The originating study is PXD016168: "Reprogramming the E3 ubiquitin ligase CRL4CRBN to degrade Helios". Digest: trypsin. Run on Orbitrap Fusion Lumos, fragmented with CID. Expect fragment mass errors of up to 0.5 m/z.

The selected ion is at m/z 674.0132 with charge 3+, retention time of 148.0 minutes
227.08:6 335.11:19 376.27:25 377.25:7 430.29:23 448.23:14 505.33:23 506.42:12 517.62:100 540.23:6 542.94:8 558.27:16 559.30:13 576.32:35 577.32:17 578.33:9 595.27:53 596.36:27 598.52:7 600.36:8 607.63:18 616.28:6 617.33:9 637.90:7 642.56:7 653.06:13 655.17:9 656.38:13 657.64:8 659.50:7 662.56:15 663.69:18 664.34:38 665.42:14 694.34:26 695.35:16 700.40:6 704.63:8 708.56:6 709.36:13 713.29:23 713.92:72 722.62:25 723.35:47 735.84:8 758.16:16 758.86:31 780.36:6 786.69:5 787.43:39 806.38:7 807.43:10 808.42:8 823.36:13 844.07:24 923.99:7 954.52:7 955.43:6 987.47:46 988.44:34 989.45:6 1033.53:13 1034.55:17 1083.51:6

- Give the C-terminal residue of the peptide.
  R, arginine.

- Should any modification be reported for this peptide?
  Yes, modified as follows: a TMT 6/10/11-plex tag on the N-terminus and carbamidomethylation on C14.

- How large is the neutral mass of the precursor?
  2019.018 Da, from (m/z − 1.00728) × 3.

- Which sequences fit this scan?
  [+229.1629]-TVPEDTDPELVFLC[+57.0215]R - secure

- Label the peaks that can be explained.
  517.62,y_8^2
595.27,y_4
987.47,b_7
988.44,b_7 iso1
596.36,y_4 iso1
694.34,y_5
430.29,b_2
713.29,b_11^2
335.11,y_2
663.69,b_10^2
448.23,y_3
656.38,b_4
1033.53,y_8
807.43,y_6
542.94,b_8^2
616.28,y_10-H2O^2